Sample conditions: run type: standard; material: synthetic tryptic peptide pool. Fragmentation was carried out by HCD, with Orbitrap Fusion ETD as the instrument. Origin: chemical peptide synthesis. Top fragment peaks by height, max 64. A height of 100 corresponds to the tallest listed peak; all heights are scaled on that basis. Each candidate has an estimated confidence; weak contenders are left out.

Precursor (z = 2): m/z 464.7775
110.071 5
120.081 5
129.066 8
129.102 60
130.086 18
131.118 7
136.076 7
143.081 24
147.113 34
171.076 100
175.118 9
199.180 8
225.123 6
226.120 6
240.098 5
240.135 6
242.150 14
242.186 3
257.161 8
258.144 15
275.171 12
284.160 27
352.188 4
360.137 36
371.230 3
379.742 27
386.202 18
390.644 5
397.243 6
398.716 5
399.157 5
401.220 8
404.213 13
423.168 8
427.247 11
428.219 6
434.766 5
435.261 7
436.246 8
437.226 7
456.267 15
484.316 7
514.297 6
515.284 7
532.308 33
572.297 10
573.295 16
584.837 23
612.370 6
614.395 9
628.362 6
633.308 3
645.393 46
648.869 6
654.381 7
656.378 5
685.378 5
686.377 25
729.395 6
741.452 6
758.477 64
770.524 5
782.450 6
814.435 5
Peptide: (+42.01)-QLLKEQK
Probability: 0.90
PTMs: acetylation on the N-terminus | Explained intensity: 63% | Bond coverage: 6 of 6 | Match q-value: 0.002 | Measured neutral mass: 927.540 Da
Labelled peaks:
129.102 y1-18
130.086 y1-17
143.081 a1
147.113 y1
171.076 b1
242.186 int. LK
257.161 y2-18
258.144 y2-17
275.171 y2
284.160 b2
371.230 y6-17^2
379.742 y6^2
386.202 y3-18
397.243 b3
404.213 y3
456.267 precursor-17^2
484.316 int. LLKE
514.297 y4-18
515.284 y4-17
532.308 y4
628.362 y5-17
645.393 y5
654.381 b5
741.452 y6-17
758.477 y6